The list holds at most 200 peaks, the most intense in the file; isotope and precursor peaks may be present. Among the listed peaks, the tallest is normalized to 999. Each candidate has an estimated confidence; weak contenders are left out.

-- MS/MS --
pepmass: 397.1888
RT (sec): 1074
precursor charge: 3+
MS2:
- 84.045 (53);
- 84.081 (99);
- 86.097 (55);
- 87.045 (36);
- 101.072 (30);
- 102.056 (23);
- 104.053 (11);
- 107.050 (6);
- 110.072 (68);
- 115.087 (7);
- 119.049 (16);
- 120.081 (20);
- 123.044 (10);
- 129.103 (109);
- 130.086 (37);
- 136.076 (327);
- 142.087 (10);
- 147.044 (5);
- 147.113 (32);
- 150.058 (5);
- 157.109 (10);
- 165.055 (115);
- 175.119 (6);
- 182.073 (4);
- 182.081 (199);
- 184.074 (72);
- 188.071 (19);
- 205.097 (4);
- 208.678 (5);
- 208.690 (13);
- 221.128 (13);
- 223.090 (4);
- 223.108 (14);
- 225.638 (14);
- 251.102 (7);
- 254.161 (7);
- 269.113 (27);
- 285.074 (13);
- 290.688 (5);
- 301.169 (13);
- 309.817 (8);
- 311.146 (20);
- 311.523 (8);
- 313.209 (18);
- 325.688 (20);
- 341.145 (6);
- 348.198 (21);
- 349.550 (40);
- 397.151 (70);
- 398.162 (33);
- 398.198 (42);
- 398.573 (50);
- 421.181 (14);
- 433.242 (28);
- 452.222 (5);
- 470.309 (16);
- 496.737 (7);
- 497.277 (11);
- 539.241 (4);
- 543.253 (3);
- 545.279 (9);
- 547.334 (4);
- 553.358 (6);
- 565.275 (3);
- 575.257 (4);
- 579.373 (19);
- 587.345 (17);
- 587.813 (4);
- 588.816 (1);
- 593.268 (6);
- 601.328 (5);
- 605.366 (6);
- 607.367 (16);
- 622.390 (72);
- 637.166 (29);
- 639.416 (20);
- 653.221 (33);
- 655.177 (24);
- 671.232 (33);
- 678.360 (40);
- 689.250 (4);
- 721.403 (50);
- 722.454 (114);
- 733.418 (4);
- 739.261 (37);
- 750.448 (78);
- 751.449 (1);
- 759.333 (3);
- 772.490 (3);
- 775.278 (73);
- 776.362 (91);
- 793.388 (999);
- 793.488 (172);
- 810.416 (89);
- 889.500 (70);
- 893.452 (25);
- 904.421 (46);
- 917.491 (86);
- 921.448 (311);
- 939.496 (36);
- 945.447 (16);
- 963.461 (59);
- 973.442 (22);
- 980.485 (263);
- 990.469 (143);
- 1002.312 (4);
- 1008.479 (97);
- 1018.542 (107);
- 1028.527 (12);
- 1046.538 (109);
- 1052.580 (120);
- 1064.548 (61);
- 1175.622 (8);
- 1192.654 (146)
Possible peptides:
#1 RRHPMDQSY - near certain
Monoisotopic mass: 1188.5458 Da
Backbone bonds with an ion: 6 of 8
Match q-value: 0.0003
Species: Homo sapiens
Observed mass: 1188.545 Da
Stretches of unproven order: P4-M5
Assigned peaks:
84.045 imm. Q-NH3
101.072 imm. Q
104.053 imm. M
110.072 imm. H
136.076 imm. Y
157.109 b2^2
182.081 y1
225.638 b3^2
251.102 y2-H2O
269.113 y2
313.209 b2
433.242 b3-NH3
452.222 b7-H2O^2
678.360 b5
776.362 b6-NH3
793.388 b6
893.452 a7
904.421 b7-NH3
921.448 b7
980.485 a8
990.469 b8-H2O
1008.479 b8

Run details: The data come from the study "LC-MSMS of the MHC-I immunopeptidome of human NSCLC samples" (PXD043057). Sample: Homo sapiens. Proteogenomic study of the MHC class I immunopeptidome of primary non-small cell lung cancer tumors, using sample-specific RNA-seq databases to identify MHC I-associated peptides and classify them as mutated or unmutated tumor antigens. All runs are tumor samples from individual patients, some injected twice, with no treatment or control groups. Sample details: material: lung tumor tissue; clinical group: non-small cell lung carcinoma; extract: MHC class I immunoprecipitation (W6/32), eluted peptides. Digestion: none; peptides measured without protease treatment. Measurements were performed with orbitrap as the instrument.